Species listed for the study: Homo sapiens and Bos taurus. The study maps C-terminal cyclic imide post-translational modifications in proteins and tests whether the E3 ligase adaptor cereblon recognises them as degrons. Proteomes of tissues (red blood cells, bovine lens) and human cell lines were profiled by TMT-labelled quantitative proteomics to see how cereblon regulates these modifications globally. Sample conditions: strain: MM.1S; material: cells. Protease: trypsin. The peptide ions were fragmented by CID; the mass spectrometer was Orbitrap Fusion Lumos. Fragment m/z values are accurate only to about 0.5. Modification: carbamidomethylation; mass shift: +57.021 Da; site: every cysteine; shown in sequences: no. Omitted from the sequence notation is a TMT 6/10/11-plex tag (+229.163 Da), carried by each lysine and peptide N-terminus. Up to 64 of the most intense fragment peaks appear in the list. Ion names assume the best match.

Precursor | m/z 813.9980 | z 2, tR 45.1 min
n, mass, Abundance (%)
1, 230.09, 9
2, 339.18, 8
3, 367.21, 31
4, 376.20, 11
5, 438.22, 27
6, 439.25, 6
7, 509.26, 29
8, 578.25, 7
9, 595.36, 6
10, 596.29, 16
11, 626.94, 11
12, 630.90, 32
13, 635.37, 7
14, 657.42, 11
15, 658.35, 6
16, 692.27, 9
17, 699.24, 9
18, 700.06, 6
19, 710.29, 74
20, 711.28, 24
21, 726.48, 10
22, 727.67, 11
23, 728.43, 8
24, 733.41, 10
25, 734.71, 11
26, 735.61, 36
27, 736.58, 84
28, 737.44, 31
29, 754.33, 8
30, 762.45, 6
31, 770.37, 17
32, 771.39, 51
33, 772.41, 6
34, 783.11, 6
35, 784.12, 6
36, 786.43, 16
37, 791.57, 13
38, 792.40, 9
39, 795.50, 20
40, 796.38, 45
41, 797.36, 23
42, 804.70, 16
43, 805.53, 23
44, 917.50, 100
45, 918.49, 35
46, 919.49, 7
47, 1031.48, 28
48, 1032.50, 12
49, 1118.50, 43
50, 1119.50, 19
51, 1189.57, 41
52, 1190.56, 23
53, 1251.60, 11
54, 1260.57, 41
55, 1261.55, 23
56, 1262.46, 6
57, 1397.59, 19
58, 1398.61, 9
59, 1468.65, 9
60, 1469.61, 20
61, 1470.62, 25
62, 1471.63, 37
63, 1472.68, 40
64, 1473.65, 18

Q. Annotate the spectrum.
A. a1 339.18; b1 367.21; y1 376.20; b2 438.22; b2 iso1 439.25; b3 509.26; b4-H2O 578.25; y7²⁺ 595.36; b4 596.29; y8²⁺ 630.90; b5-H2O 692.27; b5 710.29; b5 iso1 711.28; y2 733.41; p-H2O²⁺ 804.70; y4 917.50; y4 iso1 918.49; y5 1031.48; y5 iso1 1032.50; y6 1118.50; y6 iso1 1119.50; y7 1189.57; y7 iso1 1190.56; b8 1251.60; y8 1260.57; y8 iso1 1261.55

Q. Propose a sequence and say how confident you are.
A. HAASNPSKK
Estimated confidence: 99%

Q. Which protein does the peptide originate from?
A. Heterogeneous nuclear ribonucleoprotein U-like protein 1 (HNRNPUL1, Q9BUJ2, Homo sapiens), residues 441 to 449 (shared; other genes: 1).

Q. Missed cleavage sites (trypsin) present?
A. Yes: after K8 (1 in all).

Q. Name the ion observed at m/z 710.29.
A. The peak at m/z 710.29 is assigned to b5, which represents the first 5 residues (HAASN), charge 1+.

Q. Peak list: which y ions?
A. y1, y2, y4, y5, y6, y7 and y8.